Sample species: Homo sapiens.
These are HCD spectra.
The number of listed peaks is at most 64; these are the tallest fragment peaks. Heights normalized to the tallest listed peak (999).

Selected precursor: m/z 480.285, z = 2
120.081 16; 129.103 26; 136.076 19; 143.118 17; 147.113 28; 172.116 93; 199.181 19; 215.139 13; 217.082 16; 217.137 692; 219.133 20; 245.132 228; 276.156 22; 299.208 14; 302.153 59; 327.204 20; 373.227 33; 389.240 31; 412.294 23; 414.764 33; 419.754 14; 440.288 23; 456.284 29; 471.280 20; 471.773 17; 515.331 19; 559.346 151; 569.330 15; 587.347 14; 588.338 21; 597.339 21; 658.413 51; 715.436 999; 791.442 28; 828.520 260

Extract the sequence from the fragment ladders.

Converting the precursor at m/z 480.285 (2+) to neutral mass gives 958.555 Da.

For the y series, read from the C-terminus and start from water plus a proton (19.018):
y1 147.113: +128.095 = K
y2 276.156: +129.043 = E
y3 389.240: +113.084 = L/I
y5 559.346: +170.106 = a gap, perhaps A + V, or G + L/I
y6 658.413: +99.067 = V
y7 715.436: +57.023 = G
y8 828.520: +113.084 = L/I
The last y ion falls 131.04 short of MH+, which corresponds to M

The b ladder begins at 1.007 (a proton) and is read from the N-terminus:
b2 245.132: +244.125 = a gap, perhaps F + P, or L/I + M
b3 302.153: +57.021 = G

What the steps support is MLGV<gap 170.106>LEK; they leave the rest open. Leu and Ile weigh the same, so both are written L.

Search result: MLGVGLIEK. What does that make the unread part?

The gap of 170.106 is GL, calculated 170.106.
Peptide mass: 958.552 Da (calculated).

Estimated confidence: high
Annotation: y1 at 147.113; y2 at 276.156; y3 at 389.240; y5 at 559.346; y6 at 658.413; y7 at 715.436; y8 at 828.520; y8^2+ at 414.764; b2 at 245.132; b3 at 302.153; y1-H2O at 129.103; a2 at 217.137; precursor-H2O^2+ at 471.280; precursor-NH3^2+ at 471.773; int LGVG at 327.204